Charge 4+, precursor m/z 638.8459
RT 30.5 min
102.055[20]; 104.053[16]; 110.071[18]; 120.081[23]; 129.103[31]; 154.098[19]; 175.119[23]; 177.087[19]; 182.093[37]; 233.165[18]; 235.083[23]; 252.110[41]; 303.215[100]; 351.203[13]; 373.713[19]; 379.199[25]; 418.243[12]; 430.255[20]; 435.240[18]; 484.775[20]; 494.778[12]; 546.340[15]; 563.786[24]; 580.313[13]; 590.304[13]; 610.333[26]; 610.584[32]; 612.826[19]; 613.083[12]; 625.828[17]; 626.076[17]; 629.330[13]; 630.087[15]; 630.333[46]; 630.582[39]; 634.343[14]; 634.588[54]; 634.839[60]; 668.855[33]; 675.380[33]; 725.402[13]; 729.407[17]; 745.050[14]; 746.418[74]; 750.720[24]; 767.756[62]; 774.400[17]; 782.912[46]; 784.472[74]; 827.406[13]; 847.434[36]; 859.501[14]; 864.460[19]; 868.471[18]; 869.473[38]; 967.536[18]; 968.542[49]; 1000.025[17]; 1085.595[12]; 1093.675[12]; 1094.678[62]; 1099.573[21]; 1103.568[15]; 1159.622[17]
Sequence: NHDIIRFETPILDEIAEKDKR
Reliability: 0.99
Close rivals: n/a
Error: +5.9 ppm | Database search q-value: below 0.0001 | From protein: O-phospho-L-seryl-tRNA:Cys-tRNA synthase (MMP1240, Q6LXV6) | Protein positions: 308-328 | Taxon: Methanococcus maripaludis | Observed mass: 2551.354 Da | Residues whose order the peaks leave open: I4-T9, P10-I11
Ions assigned: imm. E at 102.055 | imm. H at 110.071 | imm. F at 120.081 | y1 at 175.119 | b2-NH3 at 235.083 | b2 at 252.110 | y2 at 303.215 | y6++ at 373.713 | y3 at 418.243 | y7++ at 430.255 | y8++ at 494.778 | y4 at 546.340 | b9++ at 563.786 | y20++++ at 610.333 | y20++++ 13C at 610.584 | parent-H2O++++ at 634.343 | parent-NH3++++ at 634.588 | parent-NH3++++ 13C at 634.839 | b11++ at 668.855 | y5 at 675.380 | b12++ at 725.402 | y18+++ at 729.407 | y6 at 746.418 | b19+++ at 750.720 | y19+++ at 767.756 | b13-NH3++ at 774.400 | b13++ at 782.912 | b14++ at 847.434 | y7 at 859.501 | y9 at 1103.568

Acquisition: Species in the dataset: Nitratidesulfovibrio vulgaris str. Hildenborough and Methanococcus maripaludis S2. Sample details: treatment: monoculture; material: whole cells; medium: CCMA medium, anaerobic, 37 °C; time: stationary phase. The protease here was trypsin. Mass spectrometer Orbitrap Exploris 480, fragmentation HCD.